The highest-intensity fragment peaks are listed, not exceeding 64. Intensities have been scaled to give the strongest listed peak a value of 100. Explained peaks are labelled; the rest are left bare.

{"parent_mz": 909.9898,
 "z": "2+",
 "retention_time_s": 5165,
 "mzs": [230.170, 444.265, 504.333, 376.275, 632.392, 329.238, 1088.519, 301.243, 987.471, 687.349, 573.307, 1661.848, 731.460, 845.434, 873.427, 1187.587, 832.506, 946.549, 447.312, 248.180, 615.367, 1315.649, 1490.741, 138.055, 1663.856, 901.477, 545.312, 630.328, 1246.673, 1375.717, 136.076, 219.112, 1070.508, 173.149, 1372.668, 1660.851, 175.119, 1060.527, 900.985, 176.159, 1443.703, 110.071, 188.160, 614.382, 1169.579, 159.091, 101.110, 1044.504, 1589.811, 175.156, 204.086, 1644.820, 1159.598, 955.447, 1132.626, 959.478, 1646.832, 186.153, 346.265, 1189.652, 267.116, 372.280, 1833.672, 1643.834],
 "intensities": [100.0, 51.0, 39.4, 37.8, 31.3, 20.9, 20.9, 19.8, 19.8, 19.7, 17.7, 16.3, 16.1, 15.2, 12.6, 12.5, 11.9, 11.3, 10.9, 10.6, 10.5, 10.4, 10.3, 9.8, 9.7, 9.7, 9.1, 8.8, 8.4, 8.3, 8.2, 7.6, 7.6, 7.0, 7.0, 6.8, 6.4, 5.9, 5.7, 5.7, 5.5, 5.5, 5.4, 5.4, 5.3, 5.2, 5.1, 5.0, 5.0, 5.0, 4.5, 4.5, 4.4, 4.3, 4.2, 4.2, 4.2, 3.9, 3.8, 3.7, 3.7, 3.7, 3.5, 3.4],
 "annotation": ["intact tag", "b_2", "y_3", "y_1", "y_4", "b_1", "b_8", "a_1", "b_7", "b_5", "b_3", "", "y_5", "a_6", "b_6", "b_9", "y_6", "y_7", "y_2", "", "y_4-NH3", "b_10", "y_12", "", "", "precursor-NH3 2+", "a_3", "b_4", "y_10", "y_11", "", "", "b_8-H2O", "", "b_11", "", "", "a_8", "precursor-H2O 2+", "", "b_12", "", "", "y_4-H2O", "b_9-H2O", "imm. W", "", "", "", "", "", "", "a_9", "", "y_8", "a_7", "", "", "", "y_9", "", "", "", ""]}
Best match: (tmt)-VDEGGWNTVQGAK(tmt) (99%)
Mods: a TMT 6/10/11-plex tag on the N-terminus and a TMT 6/10/11-plex tag on K13; Monoisotopic mass: 1817.9678 Da; Precursor mass error: -1.5 ppm; Bonds covered: 12 of 12; Species: Mus musculus

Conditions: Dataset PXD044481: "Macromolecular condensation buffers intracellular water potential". The material is from Mus musculus. Conditions of this sample: material: primary lung fibroblasts; tmt channels: control, hypoosmotic, hyperosmotic, low temperature, high temperature (duplicates) mixed in one run. Proteolysis: trypsin. Run on Q Exactive, fragmented with HCD.